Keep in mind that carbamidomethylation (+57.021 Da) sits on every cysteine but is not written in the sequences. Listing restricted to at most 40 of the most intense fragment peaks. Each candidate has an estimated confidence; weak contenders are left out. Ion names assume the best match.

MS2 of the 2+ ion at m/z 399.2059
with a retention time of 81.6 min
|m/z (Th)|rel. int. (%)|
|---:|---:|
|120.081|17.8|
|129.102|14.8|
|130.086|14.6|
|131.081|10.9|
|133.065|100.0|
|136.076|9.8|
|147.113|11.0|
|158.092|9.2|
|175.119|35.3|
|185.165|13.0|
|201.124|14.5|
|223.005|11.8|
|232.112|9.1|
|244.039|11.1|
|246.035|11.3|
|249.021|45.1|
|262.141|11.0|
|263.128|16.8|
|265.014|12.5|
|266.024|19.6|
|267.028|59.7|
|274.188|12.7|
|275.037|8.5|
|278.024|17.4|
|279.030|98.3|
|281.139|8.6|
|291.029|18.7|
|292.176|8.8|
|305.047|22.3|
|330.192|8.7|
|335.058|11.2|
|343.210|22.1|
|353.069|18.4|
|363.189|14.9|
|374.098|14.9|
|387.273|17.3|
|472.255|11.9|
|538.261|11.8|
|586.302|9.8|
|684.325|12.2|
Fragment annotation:
147.113: y1 +K
262.141: y2 +D
363.189: y3 +T
684.325: y6 +SAY
201.124: b2 +LS
129.102: y1-18
130.086: y1-17
136.076: Imm-Y
Match: LSAYTDK (confidence 0.90)
Modified residues: none | Chemical formula: C35H56N8O13 | Theoretical neutral mass: 796.3967 Da | Precursor mass error: +0.7 ppm | Share of listed intensity explained: 13% | Bonds covered: 5 of 6 | From protein: Methionine--tRNA ligase (metG, P9WFU5) | Measured neutral mass: 796.397 Da

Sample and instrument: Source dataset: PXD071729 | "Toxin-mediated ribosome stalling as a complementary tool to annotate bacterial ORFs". The specimen is from Mycobacterium tuberculosis H37Rv. Proteolysis was carried out with trypsin. Spectra from Orbitrap Eclipse.